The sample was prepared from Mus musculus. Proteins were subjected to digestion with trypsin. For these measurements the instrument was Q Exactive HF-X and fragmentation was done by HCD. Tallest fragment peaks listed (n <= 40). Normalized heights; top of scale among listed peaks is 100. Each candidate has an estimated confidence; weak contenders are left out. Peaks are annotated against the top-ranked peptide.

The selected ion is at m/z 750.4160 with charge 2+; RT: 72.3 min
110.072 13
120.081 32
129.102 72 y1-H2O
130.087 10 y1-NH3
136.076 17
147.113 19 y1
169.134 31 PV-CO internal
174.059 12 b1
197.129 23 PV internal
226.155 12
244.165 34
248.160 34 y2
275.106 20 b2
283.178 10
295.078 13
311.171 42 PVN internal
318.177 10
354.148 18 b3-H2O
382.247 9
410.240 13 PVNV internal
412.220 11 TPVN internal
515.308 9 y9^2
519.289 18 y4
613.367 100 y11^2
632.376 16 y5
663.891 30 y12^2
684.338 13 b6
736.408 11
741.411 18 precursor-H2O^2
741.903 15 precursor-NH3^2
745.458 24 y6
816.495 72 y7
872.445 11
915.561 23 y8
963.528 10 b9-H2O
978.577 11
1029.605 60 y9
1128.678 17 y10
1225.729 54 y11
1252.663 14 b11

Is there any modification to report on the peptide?
The answer is yes: acetylation on the N-terminus.

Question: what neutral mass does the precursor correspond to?
Computed: 1498.817 Da. Method: (m/z − 1.00728) × 2.

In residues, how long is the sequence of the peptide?
13 residues in total.

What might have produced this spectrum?
#1 [Acetyl]-MTPVNVALIRDTK	0.99

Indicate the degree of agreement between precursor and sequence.
The error is -0.2 ppm relative to the theoretical m/z of 750.4162.

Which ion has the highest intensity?
m/z 613.367 represents y11^2, namely the last 11 residues (PVNVALIRDTK), charge 2+.

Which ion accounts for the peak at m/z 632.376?
The ion y5 gives the peak at m/z 632.376; it corresponds to the last 5 residues (IRDTK), charge 1+.